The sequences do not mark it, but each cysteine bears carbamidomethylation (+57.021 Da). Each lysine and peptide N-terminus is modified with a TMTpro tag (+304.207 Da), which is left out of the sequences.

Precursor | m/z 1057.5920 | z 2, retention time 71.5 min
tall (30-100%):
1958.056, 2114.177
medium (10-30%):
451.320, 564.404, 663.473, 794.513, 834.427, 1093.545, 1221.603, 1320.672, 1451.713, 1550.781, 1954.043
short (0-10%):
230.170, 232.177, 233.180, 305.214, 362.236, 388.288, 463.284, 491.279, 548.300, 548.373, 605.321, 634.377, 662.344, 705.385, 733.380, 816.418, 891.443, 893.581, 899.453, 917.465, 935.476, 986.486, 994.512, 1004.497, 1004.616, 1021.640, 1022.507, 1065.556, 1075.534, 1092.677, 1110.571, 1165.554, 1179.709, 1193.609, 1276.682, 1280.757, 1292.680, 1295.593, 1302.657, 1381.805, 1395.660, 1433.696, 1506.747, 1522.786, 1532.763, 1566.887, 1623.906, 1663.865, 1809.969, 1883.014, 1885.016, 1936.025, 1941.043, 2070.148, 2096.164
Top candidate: GEGGGATTSAQVMVIK
Certainty: confident
Molecular formula: C78[13C]14H158N20[15N]4O29S | Calculated mass: 2113.1698 Da | Explained intensity: 80% | Bonds covered: 15 of 15 | Organism: Rattus norvegicus | Measured neutral mass: 2113.169 Da
Fragment matches: 451.320 y1, 564.404 y2, 663.473 y3, 794.513 y4, 893.581 y5, 1021.640 y6, 1092.677 y7, 1179.709 y8, 1280.757 y9, 1381.805 y10, 1566.887 y13, 1623.906 y14, 362.236 b1, 491.279 b2, 548.300 b3, 605.321 b4, 662.344 b5, 733.380 b6, 834.427 b7, 935.476 b8, 1022.507 b9, 1093.545 b10, 1221.603 b11, 1320.672 b12, 1451.713 b13, 1550.781 b14, 1663.865 b15, 1004.616 y6-NH3, 816.418 b7-H2O, 917.465 b8-H2O, 1004.497 b9-H2O, 1075.534 b10-H2O, 1302.657 b12-H2O, 1433.696 b13-H2O, 1532.763 b14-H2O, 463.284 a2, 705.385 a6, 994.512 a9, 1065.556 a10, 1193.609 a11, 1292.680 a12, 1522.786 a14, 2114.177 prec, 305.214 intact tag

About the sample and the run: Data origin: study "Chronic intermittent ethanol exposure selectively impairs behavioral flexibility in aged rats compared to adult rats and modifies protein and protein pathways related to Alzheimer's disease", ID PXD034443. Organism of origin: Rattus norvegicus. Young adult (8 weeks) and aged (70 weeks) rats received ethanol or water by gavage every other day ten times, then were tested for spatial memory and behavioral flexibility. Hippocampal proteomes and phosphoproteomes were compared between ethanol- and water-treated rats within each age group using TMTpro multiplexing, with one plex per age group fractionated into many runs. The sample: material: hippocampus; time: young adult (8 weeks old at start); tmt mix: ethanol gavage and water gavage rats; fraction: 3. Peptides were produced with trypsin as the protease. Which instrument? Q Exactive HF.